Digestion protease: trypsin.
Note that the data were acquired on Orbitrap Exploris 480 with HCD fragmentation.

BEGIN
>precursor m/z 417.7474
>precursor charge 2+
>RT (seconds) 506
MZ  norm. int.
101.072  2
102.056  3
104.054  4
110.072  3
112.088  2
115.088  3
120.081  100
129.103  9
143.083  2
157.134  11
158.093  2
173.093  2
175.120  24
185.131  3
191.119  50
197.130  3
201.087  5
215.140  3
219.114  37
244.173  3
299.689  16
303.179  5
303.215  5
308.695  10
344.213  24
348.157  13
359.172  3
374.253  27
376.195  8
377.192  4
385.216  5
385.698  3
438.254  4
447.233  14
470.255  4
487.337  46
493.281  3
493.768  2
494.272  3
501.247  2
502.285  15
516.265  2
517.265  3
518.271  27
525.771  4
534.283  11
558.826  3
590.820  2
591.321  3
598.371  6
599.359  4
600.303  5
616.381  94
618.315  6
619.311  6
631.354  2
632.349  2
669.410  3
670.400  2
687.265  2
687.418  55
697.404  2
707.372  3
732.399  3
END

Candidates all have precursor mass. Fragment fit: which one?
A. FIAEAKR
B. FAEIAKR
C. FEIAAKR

B (FAEIAKR). b and y ions that find a matching peak: 5 for A, 11 for B and 5 for C.

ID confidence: secure
Marked peaks: 102.056 is Imm-E; 112.088 is Imm-R-NH3; 120.081 is Imm-F; 157.134 is internal IA-CO; 158.093 is y1-NH3; 173.093 is internal AE-CO; 175.120 is y1; 185.131 is internal IA; 191.119 is a2; 201.087 is internal AE; 219.114 is b2; 244.173 is y4 2+; 299.689 is y5-H2O 2+; 303.215 is y2; 308.695 is y5 2+; 344.213 is y6 2+; 348.157 is b3; 374.253 is y3; 487.337 is y4; 598.371 is y5-H2O; 599.359 is y5-NH3; 616.381 is y5; 669.410 is y6-H2O; 687.418 is y6
Looks chimeric with: KGQAMTIAANSR, 3+, precursor 416.56. Ions: 376.195 is y3; 447.233 is y4; 516.265 is b5; 518.271 is y5; 631.354 is y6; 732.399 is y7